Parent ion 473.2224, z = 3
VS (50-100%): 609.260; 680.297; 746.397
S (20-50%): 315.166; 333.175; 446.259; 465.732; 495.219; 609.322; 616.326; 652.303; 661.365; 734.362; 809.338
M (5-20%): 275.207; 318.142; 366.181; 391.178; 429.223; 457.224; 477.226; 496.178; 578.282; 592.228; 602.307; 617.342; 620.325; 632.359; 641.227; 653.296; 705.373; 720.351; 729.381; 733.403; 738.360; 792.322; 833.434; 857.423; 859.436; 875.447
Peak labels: y3+ +EGK 333.175; y4+ +I 446.259; y5+ +Y 609.322; y6+ +E 738.360; b4+ 495.219; b5+ +N 609.260; b6+ +A 680.297; b7+ +E 809.338; y3-H2O+ 315.166; y6-H2O+ 720.351; b5-NH3+ 592.228; a6+ 652.303; DHEN internal 496.178
Putative IDs:
- LDHENAEYIEGK | high, 99%
Modified residues: none; Molecular formula: C61H92N16O23; Monoisotopic mass: 1416.6521 Da; Mass error: -4.8 ppm; Matched intensity: 42%; Bond coverage: 6 of 11; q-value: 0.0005; Observed mass: 1416.645 Da; Order not shown by the fragments: L1-E4, E10-K12

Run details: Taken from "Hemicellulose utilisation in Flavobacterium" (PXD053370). Species sampled: Flavobacterium sp. F52. Recorded for this sample: material: whole cells; medium: minimal A medium with glucose. The enzyme used for digestion was trypsin. Data acquired on Orbitrap Fusion.